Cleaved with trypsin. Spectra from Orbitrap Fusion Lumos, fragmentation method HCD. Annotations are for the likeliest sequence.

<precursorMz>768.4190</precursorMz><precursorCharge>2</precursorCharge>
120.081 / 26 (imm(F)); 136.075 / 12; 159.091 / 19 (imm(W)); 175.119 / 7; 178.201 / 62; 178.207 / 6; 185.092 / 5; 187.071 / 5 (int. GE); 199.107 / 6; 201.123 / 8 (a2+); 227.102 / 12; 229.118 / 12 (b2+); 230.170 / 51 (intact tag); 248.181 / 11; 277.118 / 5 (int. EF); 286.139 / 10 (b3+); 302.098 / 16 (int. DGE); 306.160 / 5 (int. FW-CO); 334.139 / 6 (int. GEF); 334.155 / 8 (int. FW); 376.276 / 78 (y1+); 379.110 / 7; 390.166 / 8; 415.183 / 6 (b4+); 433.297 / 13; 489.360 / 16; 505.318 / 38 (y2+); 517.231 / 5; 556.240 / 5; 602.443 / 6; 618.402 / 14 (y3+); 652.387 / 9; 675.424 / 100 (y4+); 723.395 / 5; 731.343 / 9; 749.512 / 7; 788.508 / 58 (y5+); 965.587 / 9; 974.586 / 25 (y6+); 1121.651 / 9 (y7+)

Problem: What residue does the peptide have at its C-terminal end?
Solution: K, lysine.

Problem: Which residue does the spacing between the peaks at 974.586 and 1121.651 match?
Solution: That is a gap of 147.065, so it matches phenylalanine (F) (residue mass 147.068).

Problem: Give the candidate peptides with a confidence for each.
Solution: {"LDGEFWLGLEK[TMT6plex]": "99%"}

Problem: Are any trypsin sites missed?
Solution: None were missed.

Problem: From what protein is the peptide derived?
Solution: Angiopoietin-related protein 3 (Angptl3, Q9R182), residues 309 to 319.

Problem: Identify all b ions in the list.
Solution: b2, b3 and b4.